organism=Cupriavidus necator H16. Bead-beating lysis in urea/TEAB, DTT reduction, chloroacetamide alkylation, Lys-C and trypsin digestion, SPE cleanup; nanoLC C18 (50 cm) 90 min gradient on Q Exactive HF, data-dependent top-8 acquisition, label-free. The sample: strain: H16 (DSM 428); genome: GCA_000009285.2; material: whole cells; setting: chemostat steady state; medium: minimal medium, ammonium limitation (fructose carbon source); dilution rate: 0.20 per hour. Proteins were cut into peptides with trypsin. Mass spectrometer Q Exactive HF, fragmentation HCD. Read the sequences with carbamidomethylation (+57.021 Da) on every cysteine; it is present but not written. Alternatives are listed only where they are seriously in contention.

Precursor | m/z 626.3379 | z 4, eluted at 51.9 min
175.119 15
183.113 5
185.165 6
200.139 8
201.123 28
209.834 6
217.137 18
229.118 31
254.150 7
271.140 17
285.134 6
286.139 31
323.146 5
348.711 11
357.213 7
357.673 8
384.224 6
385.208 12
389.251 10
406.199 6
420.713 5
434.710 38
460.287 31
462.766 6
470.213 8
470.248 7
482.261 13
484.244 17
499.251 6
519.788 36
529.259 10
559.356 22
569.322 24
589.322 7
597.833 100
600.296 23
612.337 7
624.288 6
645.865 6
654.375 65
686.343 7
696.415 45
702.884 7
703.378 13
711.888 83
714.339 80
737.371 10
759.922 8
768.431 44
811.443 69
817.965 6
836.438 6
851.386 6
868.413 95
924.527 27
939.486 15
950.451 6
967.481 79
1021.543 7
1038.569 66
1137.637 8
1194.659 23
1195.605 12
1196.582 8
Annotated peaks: y1+ +R 175.119; y3+ +TL 389.251; y4+ +A 460.287; y5+ +V 559.356; y6+ +H 696.415; y6++ 348.711; y7+ +D 811.443; y8+ +I 924.527; y8++ 462.766; y9+ +N 1038.569; y9++ 519.788; y10+ +V 1137.637; y10++ 569.322; y11+ +G 1194.659; y11++ 597.833; y12++ +L 654.375; y13++ +D 711.888; y14++ +I 768.431; y15++ +V 817.965; b4+ 529.259; b5+ +A 600.296; b6+ +N 714.339; b6++ 357.673; b7++ +P 406.199; b8+ +G 868.413; b8++ 434.710; b9+ +V 967.481; b9++ 484.244; y9-NH3+ 1021.543; y11-NH3++ 589.322; y12-NH3++ 645.865; y13-H2O++ 702.884; y13-NH3++ 703.378; y14-NH3++ 759.922; b8-NH3+ 851.386; b9-NH3+ 950.451; a2+ 217.137; a6+ 686.343; a9+ 939.486; int. ID-CO 201.123; int. ID 229.118; int. PGV 254.150; int. GVN 271.140; int. FH 285.134; int. DLG 286.139; int. HAN 323.146; int. LGVN 384.224; int. GVID 385.208; int. FHAN 470.213; int. PGVID 482.261
Potential peptides:
#1 MIFHANPGVIDLGVNIDHVATLR | 0.99
Modifications: none
Error: +0.5 ppm
Share of listed intensity explained: 93%
Backbone bonds with an ion: 18 of 22
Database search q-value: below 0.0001
Protein match: Pyridoxine 5'-phosphate synthase (pdxJ, Q0K8N6)
Position in protein: 1-23
Species: Cupriavidus necator
Measured neutral mass: 2501.322 Da